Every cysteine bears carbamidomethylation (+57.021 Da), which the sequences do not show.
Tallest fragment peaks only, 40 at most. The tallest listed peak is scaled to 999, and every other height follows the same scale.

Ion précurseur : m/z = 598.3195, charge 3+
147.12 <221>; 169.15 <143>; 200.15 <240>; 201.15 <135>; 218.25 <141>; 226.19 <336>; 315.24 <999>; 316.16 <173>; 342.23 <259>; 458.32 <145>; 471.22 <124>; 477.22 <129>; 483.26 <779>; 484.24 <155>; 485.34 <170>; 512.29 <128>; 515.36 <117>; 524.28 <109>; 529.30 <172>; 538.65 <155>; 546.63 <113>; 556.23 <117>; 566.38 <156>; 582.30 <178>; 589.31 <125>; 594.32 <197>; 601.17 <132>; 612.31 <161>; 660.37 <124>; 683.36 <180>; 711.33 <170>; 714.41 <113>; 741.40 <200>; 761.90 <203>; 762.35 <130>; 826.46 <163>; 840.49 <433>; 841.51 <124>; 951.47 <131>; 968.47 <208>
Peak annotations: {"147.12": "y1 +K", "218.25": "y2 +A", "315.24": "y3 +P", "483.26": "y5 +PA", "612.31": "y6 +E", "741.40": "y7 +E", "840.49": "y8 +V", "968.47": "y9 +Q", "761.90": "y14^2+", "342.23": "b4", "471.22": "b5 +E", "477.22": "b9^2+", "200.15": "y2-H2O", "594.32": "y6-H2O", "951.47": "y9-NH3", "582.30": "b6-H2O or b11-H2O^2+", "484.24": "y5 isotope", "841.51": "y8 isotope"}
Candidate: AAKAEEPKQVEEPAPAK (0.99)
Elemental formula: C78H129N21O27 | Mass error: -0.0 ppm | Intensity explained: 60% | Cleavages seen: 11 of 16 | From protein: Uncharacterized protein (CHLRE_02g081250v5, A0A2K3E0L8) | Residues the ladder does not order: A1-K3, E6-K8, P13-A14

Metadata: Organism(s): Chlamydomonas reinhardtii. Experimental condition: material: cells; genotype: expressing Venus-3xFLAG-tagged chloroplast protein; treatment: anti-FLAG affinity purification; medium: TP medium, air bubbling, 150 umol photons m-2 s-1 light; extract: FLAG pull-down eluate, in-gel tryptic digest. Proteins were proteolysed with trypsin. Measurements were performed with Orbitrap Fusion Lumos as the instrument. MS2 resolution: low (0.5 m/z tolerance).